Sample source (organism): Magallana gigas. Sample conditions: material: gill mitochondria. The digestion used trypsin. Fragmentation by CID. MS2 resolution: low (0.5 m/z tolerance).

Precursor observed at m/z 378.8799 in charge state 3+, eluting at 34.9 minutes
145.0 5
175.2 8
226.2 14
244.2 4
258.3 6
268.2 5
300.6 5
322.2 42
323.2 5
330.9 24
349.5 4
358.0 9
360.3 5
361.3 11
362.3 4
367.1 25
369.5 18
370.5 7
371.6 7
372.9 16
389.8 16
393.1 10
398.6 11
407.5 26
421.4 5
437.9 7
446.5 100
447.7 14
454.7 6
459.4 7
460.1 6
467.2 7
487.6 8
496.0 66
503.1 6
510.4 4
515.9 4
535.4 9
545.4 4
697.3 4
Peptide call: GSVIDKNVFR
Est. probability: 99%
Formula: C50H83N15O15
Calculated monoisotopic mass: 1133.6193 Da
Bond coverage: 7 of 9
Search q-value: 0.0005
Observed mass: 1133.618 Da
Order not shown by the fragments: G1-S2, D5-K6
Peak labels: y1 = 175.2, y2 = 322.2, y3 = 421.4, y4 = 535.4, y4²⁺ = 268.2, y6²⁺ = 389.8, y7²⁺ = 446.5, y8²⁺ = 496.0, y8³⁺ = 330.9, b2 = 145.0, b3 = 244.2, b6²⁺ = 300.6, b7²⁺ = 358.0, b8²⁺ = 407.5, b3-H2O = 226.2, precursor-H2O³⁺ = 372.9